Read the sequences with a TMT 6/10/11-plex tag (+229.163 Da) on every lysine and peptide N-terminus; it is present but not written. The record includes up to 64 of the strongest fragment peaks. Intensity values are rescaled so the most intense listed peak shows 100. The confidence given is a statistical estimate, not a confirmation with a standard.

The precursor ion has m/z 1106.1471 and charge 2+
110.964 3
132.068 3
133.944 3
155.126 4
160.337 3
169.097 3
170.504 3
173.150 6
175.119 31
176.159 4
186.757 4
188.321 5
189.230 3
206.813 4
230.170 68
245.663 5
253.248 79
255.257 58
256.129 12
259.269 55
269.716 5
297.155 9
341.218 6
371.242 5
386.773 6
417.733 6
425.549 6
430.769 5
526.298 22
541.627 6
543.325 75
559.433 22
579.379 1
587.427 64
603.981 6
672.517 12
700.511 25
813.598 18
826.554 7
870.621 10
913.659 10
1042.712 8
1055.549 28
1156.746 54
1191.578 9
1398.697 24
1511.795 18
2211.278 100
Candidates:
1. KIIGATNPAQSEPGTIR | near certain, 99%
Formula: C91[13C]8H169N25[15N]2O29
Theoretical neutral mass: 2210.2789 Da
Error: +0.4 ppm
Intensity explained: 66%
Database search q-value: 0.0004
Precursor neutral mass: 2210.280 Da
Order not shown by the fragments: A5-T6, P8-E12, P13-I16
Peaks accounted for: 169.097 int PA | 175.119 y1+ | 230.170 intact tag | 256.129 int PGT | 297.155 int PAQ | 371.242 y3-H2O+ | 526.298 y5-NH3+ | 543.325 y5+ | 559.433 a1+ | 587.427 b1+ | 672.517 a2+ | 700.511 b2+ | 813.598 b3+ | 870.621 b4+ | 1042.712 b6+ | 1055.549 y10+ | 1156.746 b7+ | 1398.697 y14+ | 1511.795 y15+ | 2211.278 parent+

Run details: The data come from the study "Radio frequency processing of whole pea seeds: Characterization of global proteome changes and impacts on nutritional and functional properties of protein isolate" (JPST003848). Origin (species): Lathyrus oleraceus subsp. oleraceus. Recorded for this sample: material: seed protein isolate. The protease here was trypsin. Instrument = Q Exactive.